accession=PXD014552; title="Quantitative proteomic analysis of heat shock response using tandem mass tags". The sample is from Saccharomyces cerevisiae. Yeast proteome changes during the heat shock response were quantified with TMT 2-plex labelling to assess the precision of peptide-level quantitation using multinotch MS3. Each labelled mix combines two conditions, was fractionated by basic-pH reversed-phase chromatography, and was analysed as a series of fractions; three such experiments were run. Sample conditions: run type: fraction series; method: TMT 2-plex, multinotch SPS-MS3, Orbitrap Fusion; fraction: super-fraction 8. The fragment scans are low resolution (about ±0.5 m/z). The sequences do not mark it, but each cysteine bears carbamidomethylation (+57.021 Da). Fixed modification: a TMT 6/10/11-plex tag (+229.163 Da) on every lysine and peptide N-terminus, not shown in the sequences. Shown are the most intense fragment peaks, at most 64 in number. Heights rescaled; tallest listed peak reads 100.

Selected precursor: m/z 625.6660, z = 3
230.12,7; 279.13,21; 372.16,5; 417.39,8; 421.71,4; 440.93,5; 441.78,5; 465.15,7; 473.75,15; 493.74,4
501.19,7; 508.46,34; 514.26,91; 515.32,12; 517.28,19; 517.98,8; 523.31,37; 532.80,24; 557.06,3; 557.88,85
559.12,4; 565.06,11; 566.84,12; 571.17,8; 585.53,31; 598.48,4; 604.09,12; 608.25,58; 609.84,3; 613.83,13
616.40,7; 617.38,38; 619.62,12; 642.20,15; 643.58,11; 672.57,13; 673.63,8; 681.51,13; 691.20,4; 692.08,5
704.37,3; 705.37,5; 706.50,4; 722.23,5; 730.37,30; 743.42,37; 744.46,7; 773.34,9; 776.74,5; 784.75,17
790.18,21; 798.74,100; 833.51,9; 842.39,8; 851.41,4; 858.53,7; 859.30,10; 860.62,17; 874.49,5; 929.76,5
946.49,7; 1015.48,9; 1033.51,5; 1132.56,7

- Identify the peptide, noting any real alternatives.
  LLDDM(+15.99)LSVTQPNQR
Estimated probability: 0.99
Alternatives: none in contention

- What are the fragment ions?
  372.16 [y6++]; 421.71 [y7++]; 465.15 [y8++]; 473.75 [b6++]; 508.46 [b7-H2O++]; 514.26 [y4]; 515.32 [y4 isotope]; 517.28 [b7++]; 557.88 [b8-H2O++]; 566.84 [b8++]; 571.17 [b3]; 608.25 [b9-H2O++]; 617.38 [b9++]; 619.62 [parent-H2O+++]; 642.20 [y5]; 672.57 [b10-H2O++]; 681.51 [b10++]; 730.37 [b11++]; 743.42 [y6]; 744.46 [y6 isotope]; 833.51 [b5]; 842.39 [y7]; 946.49 [b6]; 1015.48 [b7-H2O]; 1033.51 [b7]; 1132.56 [b8]